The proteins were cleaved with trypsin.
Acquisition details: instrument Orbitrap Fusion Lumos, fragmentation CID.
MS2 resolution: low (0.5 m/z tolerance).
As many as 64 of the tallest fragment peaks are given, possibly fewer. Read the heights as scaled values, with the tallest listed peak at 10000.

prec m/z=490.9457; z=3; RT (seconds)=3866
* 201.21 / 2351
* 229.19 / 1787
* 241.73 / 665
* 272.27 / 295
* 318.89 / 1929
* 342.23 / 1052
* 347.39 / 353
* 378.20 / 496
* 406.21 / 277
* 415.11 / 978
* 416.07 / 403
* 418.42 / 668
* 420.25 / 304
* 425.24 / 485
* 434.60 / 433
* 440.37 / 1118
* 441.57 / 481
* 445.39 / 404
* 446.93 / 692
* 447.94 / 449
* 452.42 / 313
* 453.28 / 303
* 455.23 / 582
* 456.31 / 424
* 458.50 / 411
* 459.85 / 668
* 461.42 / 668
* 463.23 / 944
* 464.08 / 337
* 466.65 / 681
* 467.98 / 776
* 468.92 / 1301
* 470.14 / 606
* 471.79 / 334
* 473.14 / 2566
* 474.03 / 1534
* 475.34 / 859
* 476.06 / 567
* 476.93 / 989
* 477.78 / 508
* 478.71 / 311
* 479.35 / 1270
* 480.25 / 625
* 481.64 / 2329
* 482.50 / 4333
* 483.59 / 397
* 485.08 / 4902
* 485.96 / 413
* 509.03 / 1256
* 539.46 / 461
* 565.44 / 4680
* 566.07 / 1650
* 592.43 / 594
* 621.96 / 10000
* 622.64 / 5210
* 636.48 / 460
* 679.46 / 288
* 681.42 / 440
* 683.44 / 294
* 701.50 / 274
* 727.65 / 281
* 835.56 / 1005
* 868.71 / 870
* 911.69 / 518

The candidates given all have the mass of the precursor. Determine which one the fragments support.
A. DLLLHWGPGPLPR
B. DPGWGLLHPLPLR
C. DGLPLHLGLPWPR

A

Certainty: confident, 99%
Ions assigned: 201.21 a2 | 229.19 b2 | 272.27 y2 | 318.89 y6++ | 342.23 b3 | 347.39 y7++ | 415.11 y11+++ | 418.42 b7++ | 440.37 y8++ | 455.23 b4 | 482.50 y4 | 483.59 y4 13C | 485.08 p-H2O+++ | 509.03 y9++ | 539.46 y5 | 565.44 y10++ | 592.43 b5 | 621.96 y11++ | 636.48 y6 | 835.56 b7